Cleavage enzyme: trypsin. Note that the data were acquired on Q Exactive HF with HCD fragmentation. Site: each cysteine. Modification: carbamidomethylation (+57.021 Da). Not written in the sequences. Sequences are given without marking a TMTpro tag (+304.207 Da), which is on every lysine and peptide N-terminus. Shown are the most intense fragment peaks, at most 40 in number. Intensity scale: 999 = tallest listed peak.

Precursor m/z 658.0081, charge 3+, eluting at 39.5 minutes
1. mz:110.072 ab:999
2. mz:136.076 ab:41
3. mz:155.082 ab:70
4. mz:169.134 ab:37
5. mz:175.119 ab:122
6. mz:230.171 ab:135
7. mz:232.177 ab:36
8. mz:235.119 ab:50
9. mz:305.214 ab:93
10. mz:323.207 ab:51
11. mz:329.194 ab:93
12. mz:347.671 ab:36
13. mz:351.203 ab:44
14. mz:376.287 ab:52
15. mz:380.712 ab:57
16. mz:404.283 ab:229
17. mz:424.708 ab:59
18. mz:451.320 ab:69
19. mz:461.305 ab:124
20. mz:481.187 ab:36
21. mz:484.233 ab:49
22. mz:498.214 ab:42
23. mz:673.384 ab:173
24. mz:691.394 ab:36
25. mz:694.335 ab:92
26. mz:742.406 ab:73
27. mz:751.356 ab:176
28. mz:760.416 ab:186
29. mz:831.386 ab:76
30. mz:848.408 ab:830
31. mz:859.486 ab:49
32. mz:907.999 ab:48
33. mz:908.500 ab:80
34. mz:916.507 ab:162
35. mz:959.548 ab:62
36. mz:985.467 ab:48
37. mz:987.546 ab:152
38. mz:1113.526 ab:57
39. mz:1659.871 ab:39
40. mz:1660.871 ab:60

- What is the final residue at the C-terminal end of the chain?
  That is arginine (R).

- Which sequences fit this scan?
  VGPDSVGAHPGPVCYR, confident

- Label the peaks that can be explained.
  Imm-H	110.072
Imm-Y	136.076
GP internal	155.082
y1	175.119
HP internal	235.119
cleaved tag	305.214
y5++	347.671
PGPV internal	351.203
a1	376.287
b1	404.283
y7++	424.708
b2	461.305
y3-NH3	481.187
y3	498.214
b4	673.384
y5	694.335
b5-H2O	742.406
y6	751.356
b5	760.416
y7-NH3	831.386
y7	848.408
b6	859.486
b7	916.507
a8	959.548
y8	985.467
b8	987.546
y10	1113.526